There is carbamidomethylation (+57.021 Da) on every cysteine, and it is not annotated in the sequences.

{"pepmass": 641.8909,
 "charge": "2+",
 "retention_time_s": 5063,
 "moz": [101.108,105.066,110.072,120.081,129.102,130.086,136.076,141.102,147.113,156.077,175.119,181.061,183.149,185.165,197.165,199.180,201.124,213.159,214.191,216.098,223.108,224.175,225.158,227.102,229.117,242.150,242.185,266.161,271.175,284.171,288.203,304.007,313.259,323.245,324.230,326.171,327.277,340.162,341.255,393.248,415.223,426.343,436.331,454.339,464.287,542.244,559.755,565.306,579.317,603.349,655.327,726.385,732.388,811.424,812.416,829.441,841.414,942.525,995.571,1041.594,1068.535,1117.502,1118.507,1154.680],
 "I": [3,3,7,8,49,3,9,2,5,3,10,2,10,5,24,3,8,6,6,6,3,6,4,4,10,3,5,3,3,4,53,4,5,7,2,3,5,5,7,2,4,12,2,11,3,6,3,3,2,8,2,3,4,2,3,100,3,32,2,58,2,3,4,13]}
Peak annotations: 175.119 (y1), 288.203 (y2), 603.349 (y5), 732.388 (y6), 829.441 (y7), 415.223 (y7++), 942.525 (y8), 1041.594 (y9), 1154.680 (y10), 242.185 (b2), 341.255 (b3), 454.339 (b4), 995.571 (b9), 271.175 (y2-NH3), 811.424 (y7-H2O), 812.416 (y7-NH3), 224.175 (b2-H2O), 225.158 (b2-NH3), 323.245 (b3-H2O), 324.230 (b3-NH3), 436.331 (b4-H2O), 101.108 (a1), 214.191 (a2), 313.259 (a3), 426.343 (a4), 185.165 (IV-CO internal), 201.124 (VT internal), 213.159 (IV internal), 227.102 (PE internal), 229.117 (EV internal), 326.171 (PEV internal), 542.244 (PEVTD internal), 655.327 (PEVTDL internal)
Sequence: KIVLPEVTDLR
Posterior probability: 0.99
Formula: C58H103N15O17
Precursor mass error: +1.3 ppm
Intensity explained: 68%
Backbone bonds with an ion: 8 of 10
Protein match: Phosphate acetyltransferase (pta, A0AAI8MPI6)
Taxon: Helicobacter cinaedi
Measured neutral mass: 1281.767 Da

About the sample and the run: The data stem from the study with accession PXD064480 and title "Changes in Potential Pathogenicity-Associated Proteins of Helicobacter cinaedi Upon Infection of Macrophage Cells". Organism of origin: Helicobacter cinaedi CCUG 18818 = ATCC BAA-847. Digested with trypsin. Instrument for these spectra: Q Exactive HF.